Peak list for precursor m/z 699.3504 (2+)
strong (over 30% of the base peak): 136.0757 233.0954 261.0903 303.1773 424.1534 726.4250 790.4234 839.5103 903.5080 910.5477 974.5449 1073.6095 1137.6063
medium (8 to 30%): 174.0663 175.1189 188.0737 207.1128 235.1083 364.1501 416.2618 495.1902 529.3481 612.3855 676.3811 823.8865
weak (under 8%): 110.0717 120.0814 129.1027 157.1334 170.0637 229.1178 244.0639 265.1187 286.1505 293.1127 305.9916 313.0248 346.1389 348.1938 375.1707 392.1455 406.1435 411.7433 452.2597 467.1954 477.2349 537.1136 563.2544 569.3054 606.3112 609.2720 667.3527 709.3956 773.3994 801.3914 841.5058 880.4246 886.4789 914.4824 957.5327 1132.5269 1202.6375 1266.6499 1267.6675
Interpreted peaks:
y1 +R 175.1189
y2 +Q 303.1773
y3 +L 416.2618
y4 +L 529.3481
y5 +M(+15.99) 676.3811
y6 +N 790.4234
y7 +L 903.5080
y7++ 452.2597
y8 +A 974.5449
y9 +Y 1137.6063
y9++ 569.3054
y10 +E 1266.6499
b2 +ME 261.0903
b3 +Y 424.1534
b4 +A 495.1902
y2-NH3 286.1505
y5-CH4SO 612.3855
y6-CH4SO 726.4250
y6-NH3 773.3994
y7-CH4SO 839.5103
y7-NH3 886.4789
y8-CH4SO 910.5477
y9-CH4SO 1073.6095
b3-H2O 406.1435
a2 233.0954
a4 467.1954
prec-CH4SO++ 667.3527
YA-CO internal 207.1128
YA internal 235.1083
EY-CO internal 265.1187
EY internal 293.1127
EYA-H2O internal 346.1389
YAL internal 348.1938
EYA internal 364.1501
LNM(+15.99) internal 375.1707
EYAL internal 477.2349
imm. Y 136.0757
Best hit: MEYALNM(+15.99)LLQR
Confidence in the match: almost certain, 99%
Also possible: none found
Monoisotopic mass: 1396.6843 Da | Matched intensity: 87% | Bonds covered: 10 of 10 | From protein: Serine/threonine-protein kinase PLK2 (PLK2, Q9NYY3) | Taxon: Homo sapiens | Precursor neutral mass: 1396.686 Da | Order not shown by the fragments: none

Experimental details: Sampled organism(s): Homo sapiens. Proteins were cut into peptides with trypsin. Fragmentation technique: HCD.